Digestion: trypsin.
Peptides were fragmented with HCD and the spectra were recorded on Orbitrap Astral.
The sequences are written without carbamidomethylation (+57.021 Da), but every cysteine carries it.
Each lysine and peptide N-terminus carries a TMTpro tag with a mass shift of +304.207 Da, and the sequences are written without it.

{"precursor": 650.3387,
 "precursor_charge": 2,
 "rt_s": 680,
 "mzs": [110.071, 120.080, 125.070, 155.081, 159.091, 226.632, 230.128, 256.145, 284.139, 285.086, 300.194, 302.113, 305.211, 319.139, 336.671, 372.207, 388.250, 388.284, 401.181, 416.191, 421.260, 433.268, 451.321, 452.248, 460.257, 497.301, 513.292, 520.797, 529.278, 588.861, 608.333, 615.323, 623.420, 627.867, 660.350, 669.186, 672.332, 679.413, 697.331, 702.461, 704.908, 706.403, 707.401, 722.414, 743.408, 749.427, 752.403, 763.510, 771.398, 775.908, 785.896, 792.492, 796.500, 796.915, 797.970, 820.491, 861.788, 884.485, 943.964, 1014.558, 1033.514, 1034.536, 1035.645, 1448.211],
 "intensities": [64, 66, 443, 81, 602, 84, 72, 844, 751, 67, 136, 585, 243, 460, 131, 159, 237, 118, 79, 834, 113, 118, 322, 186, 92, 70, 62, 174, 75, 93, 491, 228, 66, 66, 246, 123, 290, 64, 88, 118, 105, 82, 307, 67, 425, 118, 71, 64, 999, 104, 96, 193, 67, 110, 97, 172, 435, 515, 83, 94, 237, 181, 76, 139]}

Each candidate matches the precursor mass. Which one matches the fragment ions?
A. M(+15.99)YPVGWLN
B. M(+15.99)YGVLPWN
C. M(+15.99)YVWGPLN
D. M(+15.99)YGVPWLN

Choice B (M(+15.99)YGVLPWN).

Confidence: near certain, 99%
Interpreted peaks: {"159.091": "Imm-W", "302.113": "y2-NH3", "305.211": "whole tag", "319.139": "y2", "416.191": "y3", "452.248": "b1", "529.278": "y4", "608.333": "b3-CH4SO", "672.332": "b3", "707.401": "b4-CH4SO", "743.408": "a4", "771.398": "b4", "820.491": "b5-CH4SO", "884.485": "b5"}